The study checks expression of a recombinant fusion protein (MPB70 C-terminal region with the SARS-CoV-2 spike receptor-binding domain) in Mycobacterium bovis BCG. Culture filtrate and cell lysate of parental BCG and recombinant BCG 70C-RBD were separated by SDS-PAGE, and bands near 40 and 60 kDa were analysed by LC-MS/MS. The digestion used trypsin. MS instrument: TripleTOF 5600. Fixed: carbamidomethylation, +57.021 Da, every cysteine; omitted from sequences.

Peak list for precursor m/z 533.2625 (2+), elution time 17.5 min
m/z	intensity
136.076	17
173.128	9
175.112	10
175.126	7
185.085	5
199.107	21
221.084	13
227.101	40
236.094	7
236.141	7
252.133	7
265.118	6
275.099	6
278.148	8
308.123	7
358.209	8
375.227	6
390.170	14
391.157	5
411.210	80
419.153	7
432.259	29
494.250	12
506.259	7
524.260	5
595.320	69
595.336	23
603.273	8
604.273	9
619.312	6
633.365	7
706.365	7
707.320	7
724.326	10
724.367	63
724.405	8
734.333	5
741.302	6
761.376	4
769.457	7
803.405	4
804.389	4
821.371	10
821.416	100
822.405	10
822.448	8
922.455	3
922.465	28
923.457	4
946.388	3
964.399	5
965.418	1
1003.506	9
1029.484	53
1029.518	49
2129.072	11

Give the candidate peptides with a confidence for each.
(ac)-TTPEYGSLR (99%)

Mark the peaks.
| m/z | ion |
|---|---|
| 136.08 | immonium Y |
| 199.11 | internal TP |
| 227.10 | b_2-18 |
| 308.12 | internal YGS |
| 358.21 | y_3-17 |
| 390.17 | internal PEY |
| 411.21 | y_7^2+ |
| 432.26 | y_4 |
| 524.26 | precursor-18^2+ |
| 595.32 | y_5 |
| 706.37 | y_6-18 |
| 724.37 | y_6 |
| 803.41 | y_7-18 |
| 804.39 | y_7-17 |
| 821.42 | y_7 |
| 922.47 | y_8 |

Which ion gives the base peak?
That peak, m/z 821.416, is y_7: the last 7 residues (PEYGSLR), charge 1+.

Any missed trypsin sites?
No missed sites.

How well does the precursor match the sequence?
That is an error of -3.2 ppm, since the calculated m/z is 533.2642.